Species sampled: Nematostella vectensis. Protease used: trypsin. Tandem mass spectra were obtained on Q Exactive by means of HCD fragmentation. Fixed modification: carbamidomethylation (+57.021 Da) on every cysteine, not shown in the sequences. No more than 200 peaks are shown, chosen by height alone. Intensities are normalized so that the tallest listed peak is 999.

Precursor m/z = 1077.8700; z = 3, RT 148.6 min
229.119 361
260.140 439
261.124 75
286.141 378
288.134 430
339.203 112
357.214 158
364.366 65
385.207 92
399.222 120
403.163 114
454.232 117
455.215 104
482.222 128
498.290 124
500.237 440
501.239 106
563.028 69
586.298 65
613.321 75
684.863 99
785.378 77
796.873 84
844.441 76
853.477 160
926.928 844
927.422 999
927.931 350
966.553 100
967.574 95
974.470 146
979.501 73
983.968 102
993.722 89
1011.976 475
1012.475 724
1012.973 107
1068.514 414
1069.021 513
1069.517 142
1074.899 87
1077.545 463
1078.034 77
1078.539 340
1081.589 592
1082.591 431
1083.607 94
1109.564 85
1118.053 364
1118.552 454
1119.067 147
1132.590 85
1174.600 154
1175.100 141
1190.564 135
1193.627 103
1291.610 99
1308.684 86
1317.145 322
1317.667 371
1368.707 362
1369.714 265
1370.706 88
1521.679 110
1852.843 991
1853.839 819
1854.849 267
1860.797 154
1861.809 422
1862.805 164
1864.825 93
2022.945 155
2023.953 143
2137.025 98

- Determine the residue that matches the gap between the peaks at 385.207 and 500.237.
  Gap of 115.030 observed, consistent with residue mass 115.027 for aspartate (D).

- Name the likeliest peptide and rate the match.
  * VEGVDVGDLIVLGLPYATTESEMKEYFTR [strong, 90%]

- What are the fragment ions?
  y15²⁺ 13C	927.422
y15	1852.843
y15²⁺	926.928
y15 13C	1853.839
y17²⁺ 13C	1012.475
y18²⁺ 13C	1069.021
y17²⁺	1011.976
y19²⁺ 13C	1118.552
b5	500.237
y18²⁺	1068.514
b3	286.141
y19²⁺	1118.053
b2	229.119
y15²⁺ 13C2	927.931
y23²⁺	1317.145
y15 13C2	1854.849
a4	357.214
y17	2022.945
y20²⁺	1174.600
y7	974.470
y17 13C	2023.953
y18²⁺ 13C2	1069.517
y20²⁺ 13C	1175.100
y9	1190.564
b5-H2O	482.222
internal-GDLI	399.222
y12	1521.679
y17²⁺ 13C2	1012.973
b5 13C	501.239
b4	385.207
y13²⁺	796.873
internal-PY	261.124
b10-H2O	979.501
y4	586.298

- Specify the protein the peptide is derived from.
  RRM domain-containing protein (NEMVEDRAFT_v1g240700, A7RU25), residues 109 to 137.

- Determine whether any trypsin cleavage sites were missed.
  1, located after K24.

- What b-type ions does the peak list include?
  b2, b3, b4 and b5.

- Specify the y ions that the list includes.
  y4, y7, y9, y12, y13, y15, y17, y18, y19, y20 and y23.